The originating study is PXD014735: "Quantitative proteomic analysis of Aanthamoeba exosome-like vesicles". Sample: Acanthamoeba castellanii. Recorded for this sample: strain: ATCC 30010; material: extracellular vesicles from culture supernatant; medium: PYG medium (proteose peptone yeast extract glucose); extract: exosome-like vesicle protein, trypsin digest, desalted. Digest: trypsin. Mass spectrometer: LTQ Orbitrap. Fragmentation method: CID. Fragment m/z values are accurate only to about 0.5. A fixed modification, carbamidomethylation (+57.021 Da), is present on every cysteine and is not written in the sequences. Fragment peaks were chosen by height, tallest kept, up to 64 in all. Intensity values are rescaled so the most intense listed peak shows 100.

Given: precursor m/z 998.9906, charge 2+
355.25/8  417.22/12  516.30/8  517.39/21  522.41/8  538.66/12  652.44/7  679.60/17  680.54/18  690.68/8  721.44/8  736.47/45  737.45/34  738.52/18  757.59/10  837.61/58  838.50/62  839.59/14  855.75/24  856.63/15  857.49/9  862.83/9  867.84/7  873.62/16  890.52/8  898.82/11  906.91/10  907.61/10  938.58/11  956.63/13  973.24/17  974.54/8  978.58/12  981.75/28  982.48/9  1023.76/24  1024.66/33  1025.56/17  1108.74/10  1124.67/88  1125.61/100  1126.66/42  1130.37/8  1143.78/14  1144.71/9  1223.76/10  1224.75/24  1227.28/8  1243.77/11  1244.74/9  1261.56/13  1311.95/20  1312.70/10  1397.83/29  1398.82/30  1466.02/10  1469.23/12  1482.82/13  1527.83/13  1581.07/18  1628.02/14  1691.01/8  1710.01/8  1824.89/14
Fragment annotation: y9+ 1124.67 | y7+ 837.61 | y6+ 736.47 | y12+ iso1 1398.82 | y12+ 1397.83 | y8+ 1023.76 | b15+ 1581.07 | y5+ 679.60 | b9+ 873.62 | y14+ 1628.02 | b11-NH3+ 1143.78 | b10-H2O+ 956.63 | y3+ 417.22 | b12-H2O+ 1243.77 | y10+ 1223.76 | b8-NH3+ 757.59 | b11-NH3+ iso1 1144.71 | y4+ 516.30 | y12-H2O++ 690.68 | b10+ 974.54 | b16-H2O+ 1691.01
Putative IDs:
1) IAANTESSVTWTGYVQNR (confidence 99%)
Mods: none
Monoisotopic mass: 1995.9650 Da
Error: +0.8 ppm
Explained intensity: 37%
Cleavages seen: 10 of 17
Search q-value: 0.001